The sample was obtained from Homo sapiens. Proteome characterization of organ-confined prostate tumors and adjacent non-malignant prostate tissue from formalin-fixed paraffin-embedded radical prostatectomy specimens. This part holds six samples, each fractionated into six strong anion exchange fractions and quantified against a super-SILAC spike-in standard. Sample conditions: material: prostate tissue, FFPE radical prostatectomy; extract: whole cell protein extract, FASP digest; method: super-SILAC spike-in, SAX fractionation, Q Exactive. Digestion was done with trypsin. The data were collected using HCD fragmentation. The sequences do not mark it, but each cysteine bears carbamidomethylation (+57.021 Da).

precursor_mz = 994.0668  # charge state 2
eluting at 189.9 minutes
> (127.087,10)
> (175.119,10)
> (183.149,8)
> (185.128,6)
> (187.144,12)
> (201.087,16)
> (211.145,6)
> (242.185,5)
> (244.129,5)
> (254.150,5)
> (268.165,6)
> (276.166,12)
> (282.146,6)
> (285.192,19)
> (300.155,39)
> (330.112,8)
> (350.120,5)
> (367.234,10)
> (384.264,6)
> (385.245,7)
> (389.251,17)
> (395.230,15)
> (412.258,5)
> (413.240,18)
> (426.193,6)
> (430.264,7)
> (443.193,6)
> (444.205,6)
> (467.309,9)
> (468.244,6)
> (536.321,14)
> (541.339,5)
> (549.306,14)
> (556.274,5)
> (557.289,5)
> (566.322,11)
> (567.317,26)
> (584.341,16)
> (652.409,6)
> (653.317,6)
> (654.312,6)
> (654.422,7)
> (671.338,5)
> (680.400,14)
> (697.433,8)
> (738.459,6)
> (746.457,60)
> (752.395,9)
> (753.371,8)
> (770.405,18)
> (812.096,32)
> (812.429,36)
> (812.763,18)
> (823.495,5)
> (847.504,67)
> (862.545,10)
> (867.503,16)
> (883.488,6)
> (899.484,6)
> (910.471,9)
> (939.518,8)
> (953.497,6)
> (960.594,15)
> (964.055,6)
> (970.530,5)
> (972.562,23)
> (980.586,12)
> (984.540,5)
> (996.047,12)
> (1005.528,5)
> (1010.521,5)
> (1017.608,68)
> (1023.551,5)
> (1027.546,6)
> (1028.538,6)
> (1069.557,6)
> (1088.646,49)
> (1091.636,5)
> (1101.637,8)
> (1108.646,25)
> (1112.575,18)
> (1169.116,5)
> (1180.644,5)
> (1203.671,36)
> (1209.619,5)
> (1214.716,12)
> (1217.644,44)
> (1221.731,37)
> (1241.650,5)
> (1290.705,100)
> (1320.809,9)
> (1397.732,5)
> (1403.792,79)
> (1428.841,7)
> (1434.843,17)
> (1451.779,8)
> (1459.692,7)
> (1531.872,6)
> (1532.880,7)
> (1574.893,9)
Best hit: EAVLK(carb)LSDAGITPLFLTR [0.99]
Modifications: carbamylation on K5
Molecular formula: C90H151N23O27
Calculated mass: 1986.1150 Da
Intensity explained: 52%
Bond coverage: 15 of 17
Protein's organism: Homo sapiens
Order not fixed by the main ion series: E1-A2, P13-L14
Assigned peaks: 175.119 y1, 276.166 y2, 389.251 y3, 536.321 y4, 746.457 y6, 847.504 y7, 960.594 y8, 1017.608 y9, 1088.646 y10, 1203.671 y11, 1290.705 y12, 1403.792 y13, 1574.893 y14, 201.087 b2, 300.155 b3, 413.240 b4, 584.341 b5, 899.484 b8, 970.530 b9, 1027.546 b10, 282.146 b3-H2O, 395.230 b4-H2O, 567.317 b5-NH3, 680.400 b6-NH3, 953.497 b9-NH3, 1010.521 b10-NH3, 385.245 a4, 183.149 PL-CO internal, 211.145 PL internal, 285.192 LK(carb) internal, 384.264 VLK(carb) internal